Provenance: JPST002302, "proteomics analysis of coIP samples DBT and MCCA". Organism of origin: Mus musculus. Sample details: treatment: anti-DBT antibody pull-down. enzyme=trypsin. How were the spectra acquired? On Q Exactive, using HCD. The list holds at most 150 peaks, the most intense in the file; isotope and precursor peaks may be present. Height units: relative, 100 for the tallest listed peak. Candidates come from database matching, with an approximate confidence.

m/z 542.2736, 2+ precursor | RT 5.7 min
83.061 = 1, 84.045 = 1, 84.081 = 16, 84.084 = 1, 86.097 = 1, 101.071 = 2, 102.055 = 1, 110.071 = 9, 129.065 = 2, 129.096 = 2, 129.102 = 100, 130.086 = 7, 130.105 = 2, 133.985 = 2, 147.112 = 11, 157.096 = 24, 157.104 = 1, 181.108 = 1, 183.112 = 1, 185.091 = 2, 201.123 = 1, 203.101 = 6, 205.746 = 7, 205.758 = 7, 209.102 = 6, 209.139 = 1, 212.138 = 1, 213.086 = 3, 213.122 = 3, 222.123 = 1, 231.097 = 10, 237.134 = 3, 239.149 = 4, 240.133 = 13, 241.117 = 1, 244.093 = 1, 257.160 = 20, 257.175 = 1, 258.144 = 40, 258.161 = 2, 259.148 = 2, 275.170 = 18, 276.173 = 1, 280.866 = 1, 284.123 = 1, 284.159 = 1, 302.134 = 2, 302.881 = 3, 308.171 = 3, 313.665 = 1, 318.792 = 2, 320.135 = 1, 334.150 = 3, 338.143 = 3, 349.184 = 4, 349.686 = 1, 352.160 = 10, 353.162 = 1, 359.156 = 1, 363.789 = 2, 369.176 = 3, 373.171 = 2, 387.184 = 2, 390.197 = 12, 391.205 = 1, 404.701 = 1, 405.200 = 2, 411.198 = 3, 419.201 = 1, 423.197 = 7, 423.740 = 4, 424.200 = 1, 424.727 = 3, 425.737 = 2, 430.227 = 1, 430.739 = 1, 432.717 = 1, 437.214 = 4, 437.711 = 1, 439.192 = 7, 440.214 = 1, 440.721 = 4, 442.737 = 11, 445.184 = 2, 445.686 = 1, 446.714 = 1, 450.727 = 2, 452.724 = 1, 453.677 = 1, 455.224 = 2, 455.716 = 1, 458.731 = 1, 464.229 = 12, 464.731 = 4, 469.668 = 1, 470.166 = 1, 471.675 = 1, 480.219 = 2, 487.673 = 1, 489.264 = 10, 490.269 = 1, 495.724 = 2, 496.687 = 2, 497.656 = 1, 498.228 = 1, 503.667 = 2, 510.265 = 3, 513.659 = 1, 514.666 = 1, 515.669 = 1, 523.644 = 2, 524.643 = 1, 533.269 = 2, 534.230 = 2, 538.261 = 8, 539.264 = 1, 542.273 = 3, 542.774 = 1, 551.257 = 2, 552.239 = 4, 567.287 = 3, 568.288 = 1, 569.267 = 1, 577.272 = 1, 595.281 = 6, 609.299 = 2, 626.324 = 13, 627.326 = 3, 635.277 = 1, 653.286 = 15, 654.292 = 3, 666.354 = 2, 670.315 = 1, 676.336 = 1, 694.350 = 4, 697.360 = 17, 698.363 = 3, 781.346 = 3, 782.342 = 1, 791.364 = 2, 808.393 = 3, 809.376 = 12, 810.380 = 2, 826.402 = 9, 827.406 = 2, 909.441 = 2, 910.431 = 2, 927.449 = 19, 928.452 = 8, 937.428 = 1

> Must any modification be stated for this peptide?
The answer is no.

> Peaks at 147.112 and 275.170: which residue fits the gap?
A gap of 128.058 fits glutamine (Q), residue mass 128.059.

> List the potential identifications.
GVTEAHVDQK, probability 99%

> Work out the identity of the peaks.
84.045 imm E-18
84.081 imm K-17
101.071 imm Q
102.055 imm E
110.071 imm H
129.102 a2
130.086 y1-17
130.105 a2 M+1
147.112 y1
157.096 b2
181.108 int AH-28
183.112 int VT-18
201.123 int VT
203.101 int TE-28
209.102 int AH
209.139 int HV-28
213.086 int TE-18
231.097 int TE
237.134 int HV
240.133 b3-18
244.093 int DQ
257.160 y2-18
258.144 b3
258.161 y2-18 M+1
259.148 b3 M+1
275.170 y2
276.173 y2 M+1
284.123 int TEA-18
302.134 int TEA
308.171 int AHV
313.665 y5^2
320.135 int EAH-18
338.143 int EAH
349.184 y6^2
349.686 y6^2 M+1
352.160 int HVD
353.162 int HVD M+1
369.176 b4-18
373.171 y3-17
387.184 b4
390.197 y3
391.205 y3 M+1
404.701 y7-18^2
423.197 int AHVD
424.200 int AHVD M+1
437.214 int EAHV
439.192 int TEAH
440.214 b5-18
455.224 y8-18^2
455.716 y8-17^2
464.229 y8^2
464.731 y8^2 M+1
480.219 int HVDQ
489.264 y4
490.269 y4 M+1
533.269 precursor-18^2
542.273 precursor^2
542.774 precursor^2 M+1
567.287 a6
568.288 a6 M+1
577.272 b6-18
595.281 b6
609.299 y5-17
626.324 y5
627.326 y5 M+1
666.354 a7
676.336 b7-18
694.350 b7
697.360 y6
698.363 y6 M+1
791.364 b8-18
808.393 y7-18
809.376 b8
810.380 b8 M+1
826.402 y7
827.406 y7 M+1
909.441 y8-18
910.431 y8-17
927.449 y8
928.452 y8 M+1
937.428 b9

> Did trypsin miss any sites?
It has none.

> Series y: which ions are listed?
y1, y2, y3, y4, y5, y6, y7 and y8.

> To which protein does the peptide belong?
Glutamine amidotransferase-like class 1 domain-containing protein 3, mitochondrial (Gatd3, Q9D172), residues 222 to 231.